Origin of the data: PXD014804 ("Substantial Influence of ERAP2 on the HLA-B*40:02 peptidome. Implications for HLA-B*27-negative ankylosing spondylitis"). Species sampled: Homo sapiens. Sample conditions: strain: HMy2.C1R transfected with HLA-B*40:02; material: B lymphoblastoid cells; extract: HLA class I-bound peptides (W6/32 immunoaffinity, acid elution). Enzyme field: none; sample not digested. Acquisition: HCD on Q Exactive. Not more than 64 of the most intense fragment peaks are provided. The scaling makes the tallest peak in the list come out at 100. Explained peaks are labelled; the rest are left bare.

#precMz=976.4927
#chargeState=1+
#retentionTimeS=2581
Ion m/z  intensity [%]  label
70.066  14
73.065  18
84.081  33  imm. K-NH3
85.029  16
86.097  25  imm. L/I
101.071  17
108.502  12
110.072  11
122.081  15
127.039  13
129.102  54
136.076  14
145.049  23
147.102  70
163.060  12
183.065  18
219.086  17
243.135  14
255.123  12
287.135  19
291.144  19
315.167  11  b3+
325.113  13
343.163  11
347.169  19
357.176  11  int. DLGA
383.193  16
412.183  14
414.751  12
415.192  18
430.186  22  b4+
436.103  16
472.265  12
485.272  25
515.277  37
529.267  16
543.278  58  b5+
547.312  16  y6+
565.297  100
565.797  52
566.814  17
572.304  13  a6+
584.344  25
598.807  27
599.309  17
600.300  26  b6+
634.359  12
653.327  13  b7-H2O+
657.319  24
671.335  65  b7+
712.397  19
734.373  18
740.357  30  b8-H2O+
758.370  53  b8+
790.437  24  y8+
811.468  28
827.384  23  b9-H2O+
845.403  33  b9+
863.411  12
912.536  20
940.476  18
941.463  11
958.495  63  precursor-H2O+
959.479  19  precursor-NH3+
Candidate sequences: {"GEKDLGASSL": 0.99}
Modifications: none | Chemical formula: C40H69N11O17 | Mass error: -1.9 ppm | Backbone bonds with an ion: 8 of 9 | Protein match: Histone-lysine N-methyltransferase EHMT1 (EHMT1, Q9H9B1) | Protein positions: 328-337 | Species: Homo sapiens | Observed mass: 975.485 Da
Apparently also in the isolation window: GEGVKLQVM[Oxidation] [z=1] - b4+ 343.163, b6+ 584.344, y5+ 634.359, b7+ 712.397, b8+ 811.468